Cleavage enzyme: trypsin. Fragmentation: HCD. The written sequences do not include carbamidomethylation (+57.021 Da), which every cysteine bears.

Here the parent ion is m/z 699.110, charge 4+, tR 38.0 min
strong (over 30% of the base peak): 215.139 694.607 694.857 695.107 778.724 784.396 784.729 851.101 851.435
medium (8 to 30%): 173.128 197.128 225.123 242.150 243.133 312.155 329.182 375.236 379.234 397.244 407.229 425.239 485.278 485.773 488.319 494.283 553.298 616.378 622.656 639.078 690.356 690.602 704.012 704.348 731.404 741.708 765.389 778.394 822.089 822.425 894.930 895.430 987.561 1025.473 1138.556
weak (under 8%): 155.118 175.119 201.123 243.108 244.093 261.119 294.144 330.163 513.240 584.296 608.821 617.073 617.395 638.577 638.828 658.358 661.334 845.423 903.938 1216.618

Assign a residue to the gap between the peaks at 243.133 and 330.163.
Here the gap is 87.030, a match for serine (S) with its residue mass of 87.032.

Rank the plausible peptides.
ELSIQIEDERQHVNDQKDQLSLR
Match confidence: firm

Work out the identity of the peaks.
LS-CO internal 173.128
y1 175.119
LS internal 201.123
a2 215.139
b2-H2O 225.123
IQ internal 242.150
b2 243.133
DQ internal 244.093
b3-H2O 312.155
SIQ internal 329.182
b3 330.163
y3 375.236
b4-H2O 425.239
y8-H2O++ 485.278
y8-NH3++ 485.773
y4 488.319
y8++ 494.283
b5-H2O 553.298
y10++ 608.821
y5 616.378
y15+++ 622.656
y21++++ 638.577
y21++++ 13C 638.828
y21++++ 13C2 639.078
y11++ 658.358
p-H2O++++ 694.607
p-NH3++++ 694.857
p-NH3++++ 13C 695.107
y17+++ 704.012
y17+++ 13C 704.348
y6 731.404
y18+++ 741.708
y19+++ 784.396
y19+++ 13C 784.729
y20+++ 822.089
y20+++ 13C 822.425
y21+++ 851.101
y21+++ 13C 851.435
b15-H2O++ 894.930
b15-NH3++ 895.430
b15++ 903.938
y8 987.561
y10 1216.618